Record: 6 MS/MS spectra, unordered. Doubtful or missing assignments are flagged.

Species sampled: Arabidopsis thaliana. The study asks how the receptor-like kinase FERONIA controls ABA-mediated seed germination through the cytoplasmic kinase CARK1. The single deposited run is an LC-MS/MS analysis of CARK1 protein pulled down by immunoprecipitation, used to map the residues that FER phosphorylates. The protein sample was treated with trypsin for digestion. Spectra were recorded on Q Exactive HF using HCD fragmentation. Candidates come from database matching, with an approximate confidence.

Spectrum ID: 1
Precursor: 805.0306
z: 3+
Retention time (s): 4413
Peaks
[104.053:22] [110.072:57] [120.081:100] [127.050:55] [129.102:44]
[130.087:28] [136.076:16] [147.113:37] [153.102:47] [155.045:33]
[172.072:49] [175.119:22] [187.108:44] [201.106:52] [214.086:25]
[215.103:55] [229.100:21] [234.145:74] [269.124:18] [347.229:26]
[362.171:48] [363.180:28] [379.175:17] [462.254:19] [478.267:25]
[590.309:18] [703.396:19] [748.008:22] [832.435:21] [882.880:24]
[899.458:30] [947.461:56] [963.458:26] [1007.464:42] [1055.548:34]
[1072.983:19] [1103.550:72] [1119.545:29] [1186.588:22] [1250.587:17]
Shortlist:
#1 GNPMSEQGVHEFQTEIEMLSK + a sodium ion in place of a proton (+21.982 Da) (site open) (weak, 40%)
Labelled peaks: F immonium = 120.081; y2 = 234.145; H immonium = 110.072; b2 = 172.072; y1-H2O = 129.102; y17^2+ = 1007.464; y1 = 147.113; b2-NH3 = 155.045; y1-NH3 = 130.087; y3 = 347.229; y4 = 478.267; y19^3+ = 748.008; M immonium = 104.053; y18^2+ = 1072.983; b3 = 269.124

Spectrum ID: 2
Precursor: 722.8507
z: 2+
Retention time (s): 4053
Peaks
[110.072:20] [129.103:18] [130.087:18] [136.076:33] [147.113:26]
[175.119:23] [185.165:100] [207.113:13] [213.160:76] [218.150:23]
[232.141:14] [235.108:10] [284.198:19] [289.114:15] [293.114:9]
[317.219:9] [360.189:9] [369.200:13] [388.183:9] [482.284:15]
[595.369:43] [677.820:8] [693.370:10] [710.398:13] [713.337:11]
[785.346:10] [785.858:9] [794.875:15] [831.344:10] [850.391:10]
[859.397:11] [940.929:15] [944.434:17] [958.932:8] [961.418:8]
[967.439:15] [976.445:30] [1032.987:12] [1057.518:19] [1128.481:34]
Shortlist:
#1 SSNVLLFDDDVAK plus a sodium ion in place of a proton (+21.982 Da), site not determined (strong, 90%)
Labelled peaks: b10 = 1128.481; y1 = 147.113; y2 = 218.150; y9 = 1057.518; y1-H2O = 129.103; y1-NH3 = 130.087; y8 = 944.434; b3 = 289.114; y7 = 831.344; b4 = 388.183; a4 = 360.189; y3 = 317.219

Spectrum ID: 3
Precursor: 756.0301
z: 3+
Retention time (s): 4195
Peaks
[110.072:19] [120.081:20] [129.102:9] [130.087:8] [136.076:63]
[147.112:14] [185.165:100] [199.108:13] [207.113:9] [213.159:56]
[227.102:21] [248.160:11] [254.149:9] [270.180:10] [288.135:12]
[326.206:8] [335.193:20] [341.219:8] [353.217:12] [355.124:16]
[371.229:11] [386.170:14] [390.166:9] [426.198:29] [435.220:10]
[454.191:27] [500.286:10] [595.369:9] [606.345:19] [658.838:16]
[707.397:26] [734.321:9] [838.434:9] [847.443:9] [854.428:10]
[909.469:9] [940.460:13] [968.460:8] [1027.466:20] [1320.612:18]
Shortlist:
#1 VLGTFGYHAPEYAMTGTLSTK + a sodium ion in place of a proton (+21.982 Da) (site open) (strong, 90%)
From protein: Receptor-like cytoplasmic kinase 1 (CARK1, Q9LUT0)
Labelled peaks: a2 = 185.165; Y immonium = 136.076; b2 = 213.159; y7 = 707.397; y19^2+ = 1027.466; y3 = 335.193; F immonium = 120.081; H immonium = 110.072; y6 = 606.345; y12 = 1320.612; y1 = 147.112; b4-H2O = 353.217; b4 = 371.229; y2 = 248.160; b3 = 270.180; b5-H2O = 500.286; y8 = 838.434; y1-H2O = 129.102; y9 = 909.469; y1-NH3 = 130.087

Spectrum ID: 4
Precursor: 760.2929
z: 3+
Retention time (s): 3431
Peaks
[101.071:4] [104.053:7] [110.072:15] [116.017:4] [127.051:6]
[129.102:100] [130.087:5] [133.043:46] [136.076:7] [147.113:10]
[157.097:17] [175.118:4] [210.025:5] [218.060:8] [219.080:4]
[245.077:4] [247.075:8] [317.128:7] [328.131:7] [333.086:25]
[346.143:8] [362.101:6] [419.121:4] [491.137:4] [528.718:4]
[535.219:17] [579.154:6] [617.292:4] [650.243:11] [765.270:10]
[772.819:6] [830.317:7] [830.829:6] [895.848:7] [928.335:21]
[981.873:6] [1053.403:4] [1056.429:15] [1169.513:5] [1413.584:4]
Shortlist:
#1 GVC[Carbamidomethyl]GDMDMDEIKYDD[Carbamidomethyl]GNC[Carbamidomethyl]K (weak, 40%)
#2 GVC[Carbamidomethyl]GDMDMDEIKYDDGNC[Carbamidomethyl]K[Carbamidomethyl] (very weak, 5%)
The site of the modification is ambiguous.
Labelled peaks (first sequence): a2 = 129.102; C(cam) immonium = 133.043; int. C[Carbamidomethyl]GD = 333.086; y7 = 928.335; b2 = 157.097; y8 = 1056.429; y5 = 650.243; y6 = 765.270; y1 = 147.113; int. DM = 247.075; M immonium = 104.053; Y immonium = 136.076; y14^2+ = 895.848; b3 = 317.128; y13^2+ = 830.317; y16^2+ = 981.873; y12^2+ = 772.819; int. DMD = 362.101; y1-NH3 = 130.087; y9 = 1169.513; int. GDMD = 419.121; y11 = 1413.584; int. DM-CO = 219.080; int. DMDE = 491.137; y8^2+ = 528.718

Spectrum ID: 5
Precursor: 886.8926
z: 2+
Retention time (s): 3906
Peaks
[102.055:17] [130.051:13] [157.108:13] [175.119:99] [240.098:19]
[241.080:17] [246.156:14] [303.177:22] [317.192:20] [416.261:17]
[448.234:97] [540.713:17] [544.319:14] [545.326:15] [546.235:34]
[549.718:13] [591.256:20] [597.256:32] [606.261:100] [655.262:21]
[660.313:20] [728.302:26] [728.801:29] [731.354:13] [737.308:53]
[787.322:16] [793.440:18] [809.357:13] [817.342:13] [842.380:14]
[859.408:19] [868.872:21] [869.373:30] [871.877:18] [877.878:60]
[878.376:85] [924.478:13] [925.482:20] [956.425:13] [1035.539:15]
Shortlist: unknown

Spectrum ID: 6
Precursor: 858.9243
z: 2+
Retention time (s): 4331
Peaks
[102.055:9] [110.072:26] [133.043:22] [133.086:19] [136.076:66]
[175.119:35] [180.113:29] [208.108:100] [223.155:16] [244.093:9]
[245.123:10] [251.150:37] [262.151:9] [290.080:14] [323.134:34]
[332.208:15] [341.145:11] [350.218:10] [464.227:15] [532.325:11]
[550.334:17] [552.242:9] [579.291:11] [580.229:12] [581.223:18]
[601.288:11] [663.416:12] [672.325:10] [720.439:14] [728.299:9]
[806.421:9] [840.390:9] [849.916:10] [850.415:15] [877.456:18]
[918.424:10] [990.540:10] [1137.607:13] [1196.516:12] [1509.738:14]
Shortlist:
#1 QPDQE[Dehydrated]FLAQVSMVSR (moderate, 70%)
#2 QPD[Dehydrated]QEFLAQVSMVSR (very weak, 10%)
The site of the modification is ambiguous.
Labelled peaks (first sequence): b2-H2O = 208.108; y1 = 175.119; b3-H2O = 323.134; y8 = 877.456; prec-NH3^2+ = 850.415; y10 = 1137.607; b3 = 341.145; y5 = 579.291; y9 = 990.540; y2-NH3 = 245.123; prec-H2O^2+ = 849.916; int. DQ = 244.093; y2 = 262.151; b7 = 840.390; y7 = 806.421